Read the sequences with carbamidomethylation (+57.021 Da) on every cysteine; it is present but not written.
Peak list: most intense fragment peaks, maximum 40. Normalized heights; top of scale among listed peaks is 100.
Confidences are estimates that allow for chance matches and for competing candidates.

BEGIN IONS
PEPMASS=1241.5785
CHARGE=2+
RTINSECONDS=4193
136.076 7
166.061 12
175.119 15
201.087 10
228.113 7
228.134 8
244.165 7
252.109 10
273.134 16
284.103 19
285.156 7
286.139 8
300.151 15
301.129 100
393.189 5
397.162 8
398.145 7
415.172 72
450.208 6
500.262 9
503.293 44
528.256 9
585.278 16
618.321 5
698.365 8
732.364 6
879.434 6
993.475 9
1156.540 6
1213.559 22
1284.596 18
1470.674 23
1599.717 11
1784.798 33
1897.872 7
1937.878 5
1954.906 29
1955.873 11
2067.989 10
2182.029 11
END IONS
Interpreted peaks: 175.119 -> y(1), 503.293 -> y(4), 618.321 -> y(5), 732.364 -> y(6), 879.434 -> y(7), 993.475 -> y(8), 1156.540 -> y(9), 1213.559 -> y(10), 1284.596 -> y(11), 1470.674 -> y(12), 1599.717 -> y(13), 1784.798 -> y(15), 1897.872 -> y(16), 1954.906 -> y(17), 2067.989 -> y(18), 2182.029 -> y(19), 301.129 -> b(2), 415.172 -> b(3), 528.256 -> b(4), 585.278 -> b(5), 698.365 -> b(6), 1937.878 -> y(17)-NH3, 397.162 -> b(3)-H2O, 398.145 -> b(3)-NH3, 273.134 -> a(2), 500.262 -> a(4), 228.134 -> int(NI), 252.109 -> int(HN), 285.156 -> int(NIG), 136.076 -> immonium Y
Putative IDs:
- YHNIGIGQEWAGYNFNDNTIR, probability 99%
PTMs: none
Molecular formula: C111H156N32O34
Theoretical neutral mass: 2481.1462 Da
Intensity explained: 84%
Bonds covered: 16 of 20
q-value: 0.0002
Source protein: Oligopeptide/dipeptide ABC transporter, periplasmic peptide-binding protein, putative (TDE_0985, Q73P15)
Protein positions: 396-416
Order taken from the database: Y1-H2, G7-Q8, N18-I20

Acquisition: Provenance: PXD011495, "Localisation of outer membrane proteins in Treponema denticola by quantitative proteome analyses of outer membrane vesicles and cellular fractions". The sample under study is from Treponema denticola ATCC 35405. The sample: strain: ATCC 35405. Digestion: trypsin. MS used: Q Exactive.